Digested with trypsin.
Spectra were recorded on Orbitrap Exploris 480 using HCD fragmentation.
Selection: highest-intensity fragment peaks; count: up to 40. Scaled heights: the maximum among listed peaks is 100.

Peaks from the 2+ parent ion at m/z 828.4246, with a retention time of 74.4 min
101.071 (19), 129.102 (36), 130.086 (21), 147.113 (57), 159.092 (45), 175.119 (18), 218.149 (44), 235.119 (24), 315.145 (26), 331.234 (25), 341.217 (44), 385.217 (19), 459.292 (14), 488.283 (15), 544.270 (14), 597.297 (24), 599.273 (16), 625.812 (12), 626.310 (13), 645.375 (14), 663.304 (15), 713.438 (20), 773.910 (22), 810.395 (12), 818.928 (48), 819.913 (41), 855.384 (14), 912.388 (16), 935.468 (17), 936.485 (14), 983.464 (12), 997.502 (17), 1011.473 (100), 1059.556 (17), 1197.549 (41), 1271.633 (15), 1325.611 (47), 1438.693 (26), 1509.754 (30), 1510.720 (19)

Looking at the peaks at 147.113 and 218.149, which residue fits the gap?
The spacing comes out at 71.036. That corresponds to alanine (A), residue mass 71.037.

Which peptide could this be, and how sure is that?
RVEPDEEGVWQLAK - confident

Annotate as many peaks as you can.
101.071 [immonium Q]; 129.102 [y1-H2O]; 130.086 [y1-NH3]; 147.113 [y1]; 159.092 [immonium W]; 218.149 [y2]; 315.145 [internal-WQ]; 331.234 [y3]; 385.217 [b3]; 459.292 [y4]; 597.297 [b5]; 599.273 [b10²⁺]; 645.375 [y5]; 663.304 [b11²⁺]; 819.913 [parent-NH3²⁺]; 855.384 [b7]; 912.388 [b8]; 1011.473 [b9]; 1059.556 [y9]; 1197.549 [b10]; 1271.633 [y11]; 1325.611 [b11]; 1438.693 [b12]; 1509.754 [b13]

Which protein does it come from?
Uncharacterized protein (RL2695, Q1MFT9, Rhizobium johnstonii), residues 74 to 87 (other genes whose proteins hold it: 6).

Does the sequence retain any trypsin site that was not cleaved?
Missed after R1; count 1.